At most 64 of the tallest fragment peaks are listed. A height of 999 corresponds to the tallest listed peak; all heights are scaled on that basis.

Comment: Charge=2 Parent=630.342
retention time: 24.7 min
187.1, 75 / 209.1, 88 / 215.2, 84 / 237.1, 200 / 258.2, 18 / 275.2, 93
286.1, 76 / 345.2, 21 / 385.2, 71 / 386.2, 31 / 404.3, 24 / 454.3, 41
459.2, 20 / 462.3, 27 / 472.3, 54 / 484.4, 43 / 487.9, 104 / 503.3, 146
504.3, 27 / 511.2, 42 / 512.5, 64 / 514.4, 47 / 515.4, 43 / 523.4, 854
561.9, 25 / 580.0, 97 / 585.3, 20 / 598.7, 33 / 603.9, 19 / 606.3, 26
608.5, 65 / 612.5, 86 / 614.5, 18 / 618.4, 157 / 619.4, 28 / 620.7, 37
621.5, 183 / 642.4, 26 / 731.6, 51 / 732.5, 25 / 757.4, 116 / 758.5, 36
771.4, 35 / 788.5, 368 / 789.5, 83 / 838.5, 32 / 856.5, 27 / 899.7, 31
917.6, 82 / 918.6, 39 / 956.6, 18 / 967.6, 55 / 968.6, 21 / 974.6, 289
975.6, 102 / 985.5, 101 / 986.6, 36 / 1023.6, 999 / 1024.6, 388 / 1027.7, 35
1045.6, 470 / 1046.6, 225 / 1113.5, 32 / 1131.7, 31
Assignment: TLAGEGIDVEKK
Estimated probability: 90%
Modified residues: none
Intensity explained: 63%
Cleavages seen: 11 of 11
Observed mass: 1258.669 Da
Annotated peaks: a2 187.1, b2 215.2, y2 275.2, b3 286.1, y3 404.3, b5-H2O 454.3, b5 472.3, y9++ 487.9, y4 503.3, y4 M+1 504.3, b6-H2O 511.2, y10++ 523.4, y11++ 580.0, y5 618.4, y5 M+1 619.4, precursor-H2O++ 621.5, b7 642.4, y6 731.6, y6 M+1 732.5, b8 757.4, b8 M+1 758.5, y7-NH3 771.4, y7 788.5, y7 M+1 789.5, b9-H2O 838.5, b9 856.5, y8 917.6, y8 M+1 918.6, y9-H2O 956.6, y9 974.6, y9 M+1 975.6, b10 985.5, b10 M+1 986.6, y10 1045.6, y10 M+1 1046.6, b11 1113.5

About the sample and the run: Conditions of this sample: run type: fraction series; organism: Methanosaeta and Candidatus Velamenicoccus archaeovorus (enrichment culture); material: cells; medium: methanogenic medium with limonene as carbon source; fraction: gel slice 10. The digest was prepared with trypsin. Peptides were fragmented with CID and the spectra were recorded on LTQ Orbitrap Velos. Expect fragment mass errors of up to 0.5 m/z.